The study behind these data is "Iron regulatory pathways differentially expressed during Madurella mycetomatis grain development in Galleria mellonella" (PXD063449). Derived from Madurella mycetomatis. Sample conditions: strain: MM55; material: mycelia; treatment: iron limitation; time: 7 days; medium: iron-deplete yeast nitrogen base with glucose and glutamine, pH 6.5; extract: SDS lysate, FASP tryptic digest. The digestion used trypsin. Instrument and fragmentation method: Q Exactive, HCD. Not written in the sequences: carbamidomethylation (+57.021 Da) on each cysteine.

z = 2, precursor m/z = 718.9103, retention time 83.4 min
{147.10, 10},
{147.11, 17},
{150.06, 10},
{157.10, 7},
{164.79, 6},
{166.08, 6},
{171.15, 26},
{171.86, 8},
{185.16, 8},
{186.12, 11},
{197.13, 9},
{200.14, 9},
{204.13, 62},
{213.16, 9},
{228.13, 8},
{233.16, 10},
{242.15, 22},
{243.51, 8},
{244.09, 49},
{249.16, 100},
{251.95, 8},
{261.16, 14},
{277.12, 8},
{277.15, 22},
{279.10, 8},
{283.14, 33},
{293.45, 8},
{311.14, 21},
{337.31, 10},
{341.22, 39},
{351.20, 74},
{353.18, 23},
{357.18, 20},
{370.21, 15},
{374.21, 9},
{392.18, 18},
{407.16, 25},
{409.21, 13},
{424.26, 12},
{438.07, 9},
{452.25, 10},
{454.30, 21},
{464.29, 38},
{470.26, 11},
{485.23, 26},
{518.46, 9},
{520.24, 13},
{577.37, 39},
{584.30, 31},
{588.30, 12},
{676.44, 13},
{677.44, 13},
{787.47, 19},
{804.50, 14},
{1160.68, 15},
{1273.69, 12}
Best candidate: IYDQLQVLLFGK
Certainty: 0.99
Modified residues: none; Chemical formula: C69H109N15O18; Theoretical neutral mass: 1435.8075 Da; Precursor mass error: -1.0 ppm; Intensity explained: 69%; Protein: ADP/ATP translocase (MMYC01_202288, A0A175W8L2); Protein's organism: Madurella mycetomatis; Precursor neutral mass: 1435.806 Da; Order not shown by the fragments: I1-Y2
Fragment assignments: a2 = 249.16 | y3 = 351.20 | y2 = 204.13 | int. DQ = 244.09 | y5 = 577.37 | int. LQV = 341.22 | y4 = 464.29 | int. DQLQ = 485.23 | int. YDQ = 407.16 | b2 = 277.15 | int. QL = 242.15 | int. LQVL = 454.30 | int. DQL = 357.18 | y7-NH3 = 787.47 | b3 = 392.18 | y1 = 147.11 | int. QLQ = 370.21 | y10 = 1160.68 | y7 = 804.50 | int. LF = 261.16 | b4 = 520.24 | y6 = 676.44 | b11-NH3 = 1273.69 | y2-H2O = 186.12 | int. LF-CO = 233.16 | int. VL = 213.16 | int. QV-CO = 200.14 | int. QV = 228.13 | int. VL-CO = 185.16 | int. YD = 279.10